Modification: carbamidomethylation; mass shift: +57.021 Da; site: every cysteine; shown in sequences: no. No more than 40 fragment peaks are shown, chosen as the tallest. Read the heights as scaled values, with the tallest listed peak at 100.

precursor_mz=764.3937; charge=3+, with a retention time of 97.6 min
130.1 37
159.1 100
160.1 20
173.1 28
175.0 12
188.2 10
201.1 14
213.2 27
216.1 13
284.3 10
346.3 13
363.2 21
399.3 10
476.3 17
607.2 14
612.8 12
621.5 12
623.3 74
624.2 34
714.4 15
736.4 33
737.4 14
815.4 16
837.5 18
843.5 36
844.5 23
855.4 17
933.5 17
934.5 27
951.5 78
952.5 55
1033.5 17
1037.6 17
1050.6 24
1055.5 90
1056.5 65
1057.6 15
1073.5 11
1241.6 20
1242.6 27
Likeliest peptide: TVLRDEEPDWVNTIFLSTR
Posterior probability: 99%
PTMs: none
Theoretical neutral mass: 2290.1594 Da
Share of listed intensity explained: 77%
From protein: Putative Rieske 2Fe-2S iron-sulfur protein MSMEG_6410/MSMEI_6242 (MSMEG_6410, A0R635)
Position in protein: 400-418
Protein's organism: Mycolicibacterium smegmatis
Neutral mass: 2290.159 Da
Order taken from the database: T1-V2, L3-E6, P8-D9, S17-T18
Marked peaks:
175.0	y1
363.2	y3
476.3	y4
623.3	y5
736.4	y6
837.5	y7
951.5	y8
1050.6	y9
201.1	b2
714.4	b6
843.5	b7
1055.5	b9
1241.6	b10
621.5	b10^2
933.5	y8-18
934.5	y8-17
1033.5	y9-17
173.1	a2
815.4	a7
159.1	imm(W)
624.2	y5 M+1
737.4	y6 M+1
844.5	b7 M+1
952.5	y8 M+1
1056.5	b9 M+1

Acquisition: Species: Mycolicibacterium smegmatis. Protease for the digest: trypsin. Source instrument: Orbitrap Fusion. Expect fragment mass errors of up to 0.5 m/z.